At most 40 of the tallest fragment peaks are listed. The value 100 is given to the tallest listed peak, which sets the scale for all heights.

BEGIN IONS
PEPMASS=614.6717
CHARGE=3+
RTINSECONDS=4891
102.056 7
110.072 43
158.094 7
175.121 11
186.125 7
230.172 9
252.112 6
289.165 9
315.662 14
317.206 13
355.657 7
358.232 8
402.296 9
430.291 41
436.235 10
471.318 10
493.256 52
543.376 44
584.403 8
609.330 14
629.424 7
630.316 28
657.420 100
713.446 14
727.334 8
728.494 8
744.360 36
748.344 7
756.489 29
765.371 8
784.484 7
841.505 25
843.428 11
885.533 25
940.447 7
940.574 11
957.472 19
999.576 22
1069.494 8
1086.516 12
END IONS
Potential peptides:
1. [TMT6plex]-SILNVENVNHGFGGR, 99%
Modifications: a TMT 6/10/11-plex tag on the N-terminus
Theoretical neutral mass: 1840.9747 Da
Error: +10.1 ppm
Explained intensity: 83%
Backbone bonds with an ion: 13 of 14
Protein match: ABC transporter related (Dhaf_3134, B8G096)
Residues: 2-16
Taxon: Desulfitobacterium hafniense
Observed mass: 1840.993 Da
Order not fixed by the main ion series: none
Annotation: 102.056 imm(E), 110.072 imm(H), 158.094 y1-NH3, 175.121 y1, 230.172 whole tag, 252.112 int(NH), 289.165 y3, 315.662 y6++, 317.206 b1, 402.296 a2, 430.291 b2, 436.235 y4, 493.256 y5, 543.376 b3, 629.424 a4, 630.316 y6, 657.420 b4, 727.334 y7-NH3, 728.494 a5, 744.360 y7, 756.489 b5, 843.428 y8, 885.533 b6, 940.447 y9-NH3, 957.472 y9, 999.576 b7, 1069.494 y10-NH3, 1086.516 y10

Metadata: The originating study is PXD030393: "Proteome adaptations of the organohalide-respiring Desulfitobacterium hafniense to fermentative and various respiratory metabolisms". Material from Desulfitobacterium hafniense DCB-2 was analysed. Conditions of this sample: strain: DCB-2; material: cells; extract: OFF-Gel peptide fraction; fraction: 09. Cleavage enzyme: trypsin. Tandem mass spectra were obtained on Orbitrap Fusion Lumos by means of HCD fragmentation.